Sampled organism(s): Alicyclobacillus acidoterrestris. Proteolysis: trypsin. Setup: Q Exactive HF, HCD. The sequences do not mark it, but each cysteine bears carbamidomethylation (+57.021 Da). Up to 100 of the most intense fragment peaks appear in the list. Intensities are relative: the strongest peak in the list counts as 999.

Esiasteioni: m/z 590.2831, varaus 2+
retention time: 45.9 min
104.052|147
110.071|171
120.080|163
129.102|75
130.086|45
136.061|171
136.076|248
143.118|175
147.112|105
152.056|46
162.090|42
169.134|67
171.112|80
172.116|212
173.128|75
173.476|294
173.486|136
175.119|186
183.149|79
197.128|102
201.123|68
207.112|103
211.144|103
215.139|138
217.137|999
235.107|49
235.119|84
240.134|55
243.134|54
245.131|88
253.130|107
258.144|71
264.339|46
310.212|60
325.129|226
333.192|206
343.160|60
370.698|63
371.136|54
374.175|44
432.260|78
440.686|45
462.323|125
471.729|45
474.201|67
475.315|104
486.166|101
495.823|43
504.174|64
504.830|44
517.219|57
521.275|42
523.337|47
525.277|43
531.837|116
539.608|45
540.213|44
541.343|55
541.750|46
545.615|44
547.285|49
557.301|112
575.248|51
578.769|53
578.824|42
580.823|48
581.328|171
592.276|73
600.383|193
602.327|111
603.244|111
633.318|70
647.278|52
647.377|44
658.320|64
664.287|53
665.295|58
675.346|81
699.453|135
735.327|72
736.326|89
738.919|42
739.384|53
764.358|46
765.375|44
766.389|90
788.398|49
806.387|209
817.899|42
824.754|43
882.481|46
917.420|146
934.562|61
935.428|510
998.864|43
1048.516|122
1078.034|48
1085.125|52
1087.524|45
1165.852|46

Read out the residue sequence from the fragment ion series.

The uncharged mass of the precursor at m/z 590.2831 (2+) is 1178.552 Da.

We read the y series from the C-terminus, starting from water plus a proton (19.018):
y1 147.112: +128.094 = K
y2 333.192: +186.080 = W
y3 432.260: +99.068 = V
y4 547.285: +115.025 = D
y5 675.346: +128.061 = Q
y6 806.387: +131.041 = M
y7 935.428: +129.041 = E
y8 1048.516: +113.088 = L/I
From the end of the y ladder to the whole peptide (MH+): 131.04 = M

Take a proton (1.007) as the start and read the b series from the N-terminus:
b2 245.131: +244.124 = a gap that could be F + P, or L/I + M
b3 374.175: +129.044 = E

The matched peptide is MIEMQDVWK, calculated mass 1178.546 Da. Note that the steps do not separate L from I.

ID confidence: 0.99
Assigned peaks: y1 +K (147.11), y2 +W (333.19), y3 +V (432.26), y4 +D (547.29), y5 +Q (675.35), y6 +M (806.39), y7 +E (935.43), y8 +I (1048.52), b2 +MI (245.13), b3 +E (374.18), y1-H2O (129.10), y1-NH3 (130.09), y5-NH3 (658.32), y7-H2O (917.42), a2 (217.14), internal QDV (343.16), internal MQDV (474.20), internal EMQD (504.17), imm. M (104.05)